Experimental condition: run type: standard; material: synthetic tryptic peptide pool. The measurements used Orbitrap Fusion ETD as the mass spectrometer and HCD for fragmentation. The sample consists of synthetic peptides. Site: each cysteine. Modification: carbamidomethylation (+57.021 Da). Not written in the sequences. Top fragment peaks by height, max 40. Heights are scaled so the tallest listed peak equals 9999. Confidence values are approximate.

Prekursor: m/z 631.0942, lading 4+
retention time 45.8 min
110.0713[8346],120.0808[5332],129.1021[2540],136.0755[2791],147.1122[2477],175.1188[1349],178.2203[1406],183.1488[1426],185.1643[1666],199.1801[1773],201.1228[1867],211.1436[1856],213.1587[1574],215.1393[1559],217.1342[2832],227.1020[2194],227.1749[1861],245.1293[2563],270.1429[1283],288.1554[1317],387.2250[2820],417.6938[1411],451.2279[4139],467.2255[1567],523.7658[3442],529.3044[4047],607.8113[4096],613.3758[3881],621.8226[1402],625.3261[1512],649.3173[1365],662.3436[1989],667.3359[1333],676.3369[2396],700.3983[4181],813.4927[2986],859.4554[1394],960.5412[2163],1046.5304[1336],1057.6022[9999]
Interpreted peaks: H immonium (110.07) | F immonium (120.08) | y1 (175.12) | internal LP-CO (183.15) | internal VL-CO (185.16) | internal LS (201.12) | internal LP (211.14) | internal VL (213.16) | internal PF-CO (217.13) | internal PE (227.10) | internal PF (245.13) | b7(2+) (417.69) | b12(3+) (451.23) | b8(2+) (467.23) | b9(2+) (523.77) | y9(2+) (529.30) | b11(2+) (607.81) | y5 (613.38) | b12-H2O(2+) (667.34) | b12(2+) (676.34) | y6 (700.40) | y7 (813.49) | y8 (960.54) | b9 (1046.53) | y9 (1057.60)
Proposed sequence: HPMALHM(ox)VLPAHLPFLSPEVLR 65%; HPM(ox)ALHMVLPAHLPFLSPEVLR 35%